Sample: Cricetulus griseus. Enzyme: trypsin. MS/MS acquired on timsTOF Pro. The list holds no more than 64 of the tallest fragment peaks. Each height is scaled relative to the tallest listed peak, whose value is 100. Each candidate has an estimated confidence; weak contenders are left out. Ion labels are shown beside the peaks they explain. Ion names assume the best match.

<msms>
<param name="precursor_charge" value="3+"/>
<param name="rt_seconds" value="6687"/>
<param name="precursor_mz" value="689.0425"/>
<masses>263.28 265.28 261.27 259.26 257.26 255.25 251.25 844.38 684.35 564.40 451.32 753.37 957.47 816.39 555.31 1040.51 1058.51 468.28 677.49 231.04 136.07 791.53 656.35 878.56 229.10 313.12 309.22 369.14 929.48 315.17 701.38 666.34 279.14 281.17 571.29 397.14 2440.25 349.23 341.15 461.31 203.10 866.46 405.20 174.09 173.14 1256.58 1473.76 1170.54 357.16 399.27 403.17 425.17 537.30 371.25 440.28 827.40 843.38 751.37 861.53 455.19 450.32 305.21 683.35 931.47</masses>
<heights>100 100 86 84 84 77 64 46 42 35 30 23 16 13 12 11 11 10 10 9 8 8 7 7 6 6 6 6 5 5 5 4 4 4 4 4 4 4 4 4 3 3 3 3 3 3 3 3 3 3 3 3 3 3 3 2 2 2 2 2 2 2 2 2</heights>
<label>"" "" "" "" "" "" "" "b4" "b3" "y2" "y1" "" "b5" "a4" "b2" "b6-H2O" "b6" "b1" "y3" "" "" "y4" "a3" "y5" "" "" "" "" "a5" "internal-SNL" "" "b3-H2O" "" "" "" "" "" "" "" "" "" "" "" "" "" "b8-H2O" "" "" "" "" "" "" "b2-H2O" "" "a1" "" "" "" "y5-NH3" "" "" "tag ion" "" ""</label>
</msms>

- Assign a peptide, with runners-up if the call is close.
  (+304.21)-YSEC(+57.02)LTESNLIK(+304.21)
How sure: 99%

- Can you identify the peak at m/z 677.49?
  m/z 677.49 is labelled y3, which refers to the last 3 residues (LIK), charge 1+.

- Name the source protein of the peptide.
  Protein-glutamine gamma-glutamyltransferase 2 (Tgm2, G3GXZ0), residues 550 to 561.

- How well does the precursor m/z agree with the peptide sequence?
  That is an error of -0.1 ppm, since the calculated m/z is 689.0426.